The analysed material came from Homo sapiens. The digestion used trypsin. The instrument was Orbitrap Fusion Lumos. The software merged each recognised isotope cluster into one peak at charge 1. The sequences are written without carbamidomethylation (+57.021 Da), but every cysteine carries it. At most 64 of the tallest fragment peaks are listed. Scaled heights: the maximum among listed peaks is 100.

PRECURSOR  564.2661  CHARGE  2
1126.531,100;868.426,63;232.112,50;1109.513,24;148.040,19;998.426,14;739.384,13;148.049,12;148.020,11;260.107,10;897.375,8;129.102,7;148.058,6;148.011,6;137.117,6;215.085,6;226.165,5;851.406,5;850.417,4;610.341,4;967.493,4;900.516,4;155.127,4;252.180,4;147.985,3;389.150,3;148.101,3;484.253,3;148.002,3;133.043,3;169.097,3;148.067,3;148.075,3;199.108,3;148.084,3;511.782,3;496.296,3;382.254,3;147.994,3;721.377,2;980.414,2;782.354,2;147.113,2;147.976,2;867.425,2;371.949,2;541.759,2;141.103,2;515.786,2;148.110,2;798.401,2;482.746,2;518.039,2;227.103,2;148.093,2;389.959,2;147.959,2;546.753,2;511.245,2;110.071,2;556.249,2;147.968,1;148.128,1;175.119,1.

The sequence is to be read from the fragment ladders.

A precursor at m/z 564.2661 with charge 2+ means a neutral mass of 1126.518 Da.

y series, reading in from the C-terminus, initial value water plus a proton (19.018):
y1 155.127: +136.109 = K(+8.01)
y2 226.165: +71.038 = A
y? 382.254: +156.089 = a gap consistent with R, or G + V
y? 496.296: +114.042 = N
y? 610.341: +114.045 = N
y? 739.384: +129.043 = E
y? 868.426: +129.042 = E
y? 967.493: +99.067 = V
What remains between the final y ion and the whole peptide (MH+)? 160.03 = C(+57.02)

b ladder, read from the N-terminal end, beginning with a proton (1.007):
b2 260.107: +259.100 = a gap consistent with C(+57.02) + V, or M + Q
b3 389.150: +129.043 = E

Putting the steps together: CVEENN[gap 156.089]AK[Label:13C(6)15N(2)]. This is not a full sequence.

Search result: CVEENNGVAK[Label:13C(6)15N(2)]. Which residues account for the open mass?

The gap of 156.089 is GV, calculated 156.090.
The whole peptide comes to 1126.517 Da, against 1126.518 measured.

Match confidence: 99%
Peak labels:
a1: 133.043
y1-H2O: 137.117
y1: 155.127
y2: 226.165
a2: 232.112
b2: 260.107
y4: 382.254
b3: 389.150
y9^2: 484.253
y5: 496.296
y6: 610.341
y7-H2O: 721.377
y7: 739.384
y8-H2O: 850.417
y8-NH3: 851.406
y8: 868.426
y9: 967.493